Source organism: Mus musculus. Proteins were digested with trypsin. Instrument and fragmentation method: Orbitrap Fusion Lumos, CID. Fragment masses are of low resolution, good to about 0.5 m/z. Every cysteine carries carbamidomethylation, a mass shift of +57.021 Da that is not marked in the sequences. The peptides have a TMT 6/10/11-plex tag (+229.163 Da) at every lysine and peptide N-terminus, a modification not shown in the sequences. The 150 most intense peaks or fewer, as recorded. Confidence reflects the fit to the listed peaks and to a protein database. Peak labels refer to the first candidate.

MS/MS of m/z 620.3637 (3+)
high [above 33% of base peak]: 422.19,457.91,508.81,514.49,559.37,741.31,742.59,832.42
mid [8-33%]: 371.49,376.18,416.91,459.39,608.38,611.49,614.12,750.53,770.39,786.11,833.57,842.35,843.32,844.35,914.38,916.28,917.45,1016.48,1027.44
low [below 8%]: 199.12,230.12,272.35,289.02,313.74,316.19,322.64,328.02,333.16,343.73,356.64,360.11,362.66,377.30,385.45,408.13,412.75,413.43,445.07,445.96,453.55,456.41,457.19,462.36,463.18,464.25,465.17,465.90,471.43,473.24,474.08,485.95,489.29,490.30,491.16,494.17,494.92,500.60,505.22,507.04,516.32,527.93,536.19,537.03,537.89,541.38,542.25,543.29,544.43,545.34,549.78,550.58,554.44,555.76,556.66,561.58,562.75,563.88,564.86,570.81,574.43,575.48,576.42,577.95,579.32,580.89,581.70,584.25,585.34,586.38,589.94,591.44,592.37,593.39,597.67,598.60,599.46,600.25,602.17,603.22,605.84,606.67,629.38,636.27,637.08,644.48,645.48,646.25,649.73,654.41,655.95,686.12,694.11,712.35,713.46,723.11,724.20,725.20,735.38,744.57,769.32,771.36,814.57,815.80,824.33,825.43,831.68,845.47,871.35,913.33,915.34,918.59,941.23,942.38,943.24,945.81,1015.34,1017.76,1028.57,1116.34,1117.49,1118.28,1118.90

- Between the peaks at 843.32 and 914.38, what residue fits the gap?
  Measured gap 71.06 versus residue mass 71.04: a match to alanine (A).

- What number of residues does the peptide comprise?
  Length: 16 residues.

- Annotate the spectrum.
  289.02  y3
360.11  y4
416.91  y8++
422.19  b6++
457.91  b7++
508.81  y10++
514.49  b8++
562.75  b9++
636.27  y6
637.08  y6 M+1
712.35  b5
713.46  b5 M+1
741.31  b12-H2O++
750.53  b12++
786.11  b13++
832.42  y8
833.57  y8 M+1
843.32  b6
844.35  b6 M+1
914.38  b7
915.34  b7 M+1
1016.48  y10
1027.44  b8
1028.57  b8 M+1

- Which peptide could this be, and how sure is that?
  VNGVLMALPVYLAGGR
Posterior probability: 0.99

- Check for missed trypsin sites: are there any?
  Zero.

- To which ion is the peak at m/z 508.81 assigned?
  The identity of the m/z 508.81 peak is y10++: the last 10 residues (ALPVYLAGGR), charge 2+.

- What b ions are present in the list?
  b5, b6, b7, b8, b9, b12 and b13.